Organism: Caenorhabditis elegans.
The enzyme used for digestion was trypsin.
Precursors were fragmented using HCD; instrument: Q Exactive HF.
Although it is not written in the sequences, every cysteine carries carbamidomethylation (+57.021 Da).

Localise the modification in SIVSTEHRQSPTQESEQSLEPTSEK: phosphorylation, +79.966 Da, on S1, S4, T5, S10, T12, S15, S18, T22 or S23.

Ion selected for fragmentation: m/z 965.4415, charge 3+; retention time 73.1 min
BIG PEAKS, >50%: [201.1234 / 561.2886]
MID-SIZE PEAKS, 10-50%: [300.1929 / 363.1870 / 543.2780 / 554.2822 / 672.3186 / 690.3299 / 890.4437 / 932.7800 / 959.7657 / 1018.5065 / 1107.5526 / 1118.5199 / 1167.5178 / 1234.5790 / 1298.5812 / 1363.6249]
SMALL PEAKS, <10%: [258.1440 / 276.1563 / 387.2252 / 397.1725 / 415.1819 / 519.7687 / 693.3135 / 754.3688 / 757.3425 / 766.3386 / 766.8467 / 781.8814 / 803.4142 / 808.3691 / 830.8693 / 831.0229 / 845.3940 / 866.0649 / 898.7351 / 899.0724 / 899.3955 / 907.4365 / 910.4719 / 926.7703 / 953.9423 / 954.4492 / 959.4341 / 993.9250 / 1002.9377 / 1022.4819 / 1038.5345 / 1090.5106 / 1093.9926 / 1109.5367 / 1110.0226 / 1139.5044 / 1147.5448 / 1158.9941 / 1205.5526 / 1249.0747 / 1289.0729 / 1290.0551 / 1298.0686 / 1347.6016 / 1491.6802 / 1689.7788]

y15++ at 845.3940 and y15 at 1689.7788 will fit S10 but will not fit T12. S10 accounts for b7 at 754.3688, b8 at 910.4719 and y19++ at 1139.5044, which T5 cannot do. Fits S10, not S15: b14++ at 830.8693, y11 at 1234.5790 and y12 at 1363.6249. The site is S10: SIVSTEHRQS(ph)PTQESEQSLEPTSEK.

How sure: confident
Peak annotations:
- b2, 201.1234
- y2-H2O, 258.1440
- y2, 276.1563
- b3, 300.1929
- y3, 363.1870
- b4, 387.2252
- internal EPTS, 415.1819
- b9++, 519.7687
- y5-H2O, 543.2780
- b10-H3PO4++, 554.2822
- y5, 561.2886
- y6-H2O, 672.3186
- y6, 690.3299
- b12-H2O++, 693.3135
- b7, 754.3688
- b13-H2O++, 757.3425
- b13++, 766.3386
- b13++ 13C, 766.8467
- b14-H3PO4++, 781.8814
- y7, 803.4142
- b14++, 830.8693
- y15++, 845.3940
- y8, 890.4437
- y23+++, 898.7351
- y23+++ 13C, 899.0724
- b8, 910.4719
- precursor-H3PO4+++, 932.7800
- b17-H3PO4++, 953.9423
- b17-H3PO4++ 13C, 954.4492
- precursor-H2O+++, 959.4341
- precursor-NH3+++, 959.7657
- b17-H2O++, 993.9250
- b17++, 1002.9377
- y9, 1018.5065
- b9, 1038.5345
- y19-H3PO4++, 1090.5106
- b19-H2O++, 1093.9926
- b10-H3PO4, 1107.5526
- b20-H3PO4++, 1118.5199
- y19++, 1139.5044
- y10, 1147.5448
- b20-NH3++, 1158.9941
- b20++, 1167.5178
- y11, 1234.5790
- y22-H3PO4++, 1249.0747
- y22-H2O++, 1289.0729
- y22++, 1298.0686
- y22++ 13C, 1298.5812
- y23++, 1347.6016
- y12, 1363.6249
- y13, 1491.6802
- y15, 1689.7788